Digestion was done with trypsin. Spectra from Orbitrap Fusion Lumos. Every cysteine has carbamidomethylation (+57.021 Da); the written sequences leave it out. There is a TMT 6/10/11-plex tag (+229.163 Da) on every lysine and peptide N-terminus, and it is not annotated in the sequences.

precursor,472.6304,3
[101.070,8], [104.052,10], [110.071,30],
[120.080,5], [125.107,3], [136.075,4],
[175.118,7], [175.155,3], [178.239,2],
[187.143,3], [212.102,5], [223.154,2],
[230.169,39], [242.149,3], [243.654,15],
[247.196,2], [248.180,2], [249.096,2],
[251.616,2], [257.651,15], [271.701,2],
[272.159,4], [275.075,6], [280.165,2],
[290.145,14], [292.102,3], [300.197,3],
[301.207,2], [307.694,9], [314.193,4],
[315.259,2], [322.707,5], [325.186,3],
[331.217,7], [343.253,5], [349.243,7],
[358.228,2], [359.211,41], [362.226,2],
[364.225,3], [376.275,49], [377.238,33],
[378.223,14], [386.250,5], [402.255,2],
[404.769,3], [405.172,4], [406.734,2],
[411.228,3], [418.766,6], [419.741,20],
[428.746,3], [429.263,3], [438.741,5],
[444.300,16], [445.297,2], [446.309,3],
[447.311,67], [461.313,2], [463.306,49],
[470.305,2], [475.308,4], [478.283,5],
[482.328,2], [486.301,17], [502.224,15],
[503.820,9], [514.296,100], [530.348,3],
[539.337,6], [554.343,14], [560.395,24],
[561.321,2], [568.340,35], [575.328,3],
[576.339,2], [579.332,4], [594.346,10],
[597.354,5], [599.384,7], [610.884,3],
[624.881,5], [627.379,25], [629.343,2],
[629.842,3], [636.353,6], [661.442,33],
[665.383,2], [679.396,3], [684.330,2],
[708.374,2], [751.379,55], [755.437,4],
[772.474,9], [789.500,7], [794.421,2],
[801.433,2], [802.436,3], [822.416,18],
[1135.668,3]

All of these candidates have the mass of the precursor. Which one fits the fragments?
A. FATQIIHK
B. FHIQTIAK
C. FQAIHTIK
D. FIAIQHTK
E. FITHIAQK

B
In terms of matched b and y ions, the counts are 2 for A, 13 for B, 3 for C, 3 for D and 2 for E.

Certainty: 0.99
Interpreted peaks: 376.275 [y(1)], 447.311 [y(2)], 560.395 [y(3)], 661.442 [y(4)], 789.500 [y(5)], 377.238 [b(1)], 514.296 [b(2)], 257.651 [b(2)^2], 627.379 [b(3)], 314.193 [b(3)^2], 755.437 [b(4)], 378.223 [b(4)^2], 428.746 [b(5)^2], 772.474 [y(5)-17], 386.250 [y(5)-18^2], 419.741 [b(5)-18^2], 349.243 [a(1)], 486.301 [a(2)], 599.384 [a(3)], 242.149 [int IQ], 101.070 [immonium Q], 110.071 [immonium H], 120.080 [immonium F], 230.169 [cleaved tag]